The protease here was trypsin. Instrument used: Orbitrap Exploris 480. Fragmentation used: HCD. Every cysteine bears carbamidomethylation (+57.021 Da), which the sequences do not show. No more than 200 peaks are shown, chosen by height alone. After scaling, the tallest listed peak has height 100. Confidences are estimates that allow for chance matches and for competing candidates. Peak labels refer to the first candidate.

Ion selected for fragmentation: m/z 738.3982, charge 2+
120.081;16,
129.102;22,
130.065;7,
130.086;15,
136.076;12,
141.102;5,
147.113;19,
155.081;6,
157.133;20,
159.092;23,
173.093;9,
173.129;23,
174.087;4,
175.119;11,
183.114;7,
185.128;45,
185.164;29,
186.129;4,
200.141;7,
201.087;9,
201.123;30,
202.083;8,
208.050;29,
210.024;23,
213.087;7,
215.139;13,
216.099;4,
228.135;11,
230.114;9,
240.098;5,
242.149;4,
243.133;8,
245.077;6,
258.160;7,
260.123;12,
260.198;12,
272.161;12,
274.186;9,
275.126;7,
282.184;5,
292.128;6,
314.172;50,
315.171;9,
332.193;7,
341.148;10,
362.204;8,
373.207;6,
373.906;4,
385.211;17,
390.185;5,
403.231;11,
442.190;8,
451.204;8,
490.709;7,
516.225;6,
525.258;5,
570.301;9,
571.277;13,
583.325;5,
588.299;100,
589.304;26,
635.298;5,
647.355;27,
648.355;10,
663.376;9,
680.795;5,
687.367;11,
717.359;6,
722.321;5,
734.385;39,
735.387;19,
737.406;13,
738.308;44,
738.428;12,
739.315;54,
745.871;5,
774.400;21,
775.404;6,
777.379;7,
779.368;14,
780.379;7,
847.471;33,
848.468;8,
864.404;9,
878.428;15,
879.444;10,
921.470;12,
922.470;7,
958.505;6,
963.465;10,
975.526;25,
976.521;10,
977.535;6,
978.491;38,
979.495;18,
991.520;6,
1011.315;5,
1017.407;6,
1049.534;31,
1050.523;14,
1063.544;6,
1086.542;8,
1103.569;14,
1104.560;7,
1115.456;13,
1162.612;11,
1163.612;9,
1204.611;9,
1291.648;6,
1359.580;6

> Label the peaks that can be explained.
175.12 y1, 274.19 y2, 403.23 y3, 647.36 y5, 734.39 y6, 847.47 y7, 975.53 y8, 1103.57 y9, 1204.61 y10, 201.12 b2, 272.16 b3, 373.21 b4, 717.36 y6-NH3, 958.51 y8-NH3, 1086.54 y9-NH3, 183.11 b2-H2O, 173.13 a2, 120.08 immonium F, 648.36 y5 iso1, 735.39 y6 iso1, 848.47 y7 iso1, 976.52 y8 iso1

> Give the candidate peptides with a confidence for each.
SLATQQLSPFEVR (0.99)

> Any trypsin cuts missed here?
There are none.

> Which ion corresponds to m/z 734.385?
m/z 734.385, ion y6, the last 6 residues (SPFEVR), charge 1+.